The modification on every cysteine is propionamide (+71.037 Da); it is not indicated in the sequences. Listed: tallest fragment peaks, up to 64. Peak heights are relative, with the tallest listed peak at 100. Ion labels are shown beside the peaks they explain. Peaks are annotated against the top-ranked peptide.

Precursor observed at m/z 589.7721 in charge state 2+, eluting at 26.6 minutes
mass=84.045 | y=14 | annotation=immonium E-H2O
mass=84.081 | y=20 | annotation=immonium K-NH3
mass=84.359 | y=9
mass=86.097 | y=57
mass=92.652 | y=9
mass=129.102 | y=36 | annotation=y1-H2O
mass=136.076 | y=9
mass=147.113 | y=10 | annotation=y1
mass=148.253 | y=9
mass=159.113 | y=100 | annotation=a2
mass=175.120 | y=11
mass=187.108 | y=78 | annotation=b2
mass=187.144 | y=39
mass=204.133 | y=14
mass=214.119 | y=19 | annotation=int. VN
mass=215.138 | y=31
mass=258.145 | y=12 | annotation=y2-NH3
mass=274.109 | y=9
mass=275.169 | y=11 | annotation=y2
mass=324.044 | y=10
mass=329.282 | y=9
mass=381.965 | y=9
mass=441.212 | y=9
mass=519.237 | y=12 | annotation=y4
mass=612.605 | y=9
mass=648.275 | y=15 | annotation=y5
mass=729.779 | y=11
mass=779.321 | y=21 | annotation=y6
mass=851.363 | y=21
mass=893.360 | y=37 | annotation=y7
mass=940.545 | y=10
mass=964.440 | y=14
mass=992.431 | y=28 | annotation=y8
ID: SVVNMEEDQK, 0.99
Mods: none
Theoretical neutral mass: 1177.5285 Da
Matched intensity: 58%
Cleavages seen: 7 of 9
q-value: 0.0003
Species: Bos taurus

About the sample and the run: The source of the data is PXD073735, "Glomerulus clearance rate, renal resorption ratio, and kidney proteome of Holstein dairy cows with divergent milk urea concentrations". The sample was obtained from Bos taurus. The sample: strain: German Holstein; material: kidney cortex and medulla; medium: total mixed ration, 15% crude protein. Proteins were proteolysed with trypsin. Acquired on Q Exactive HF.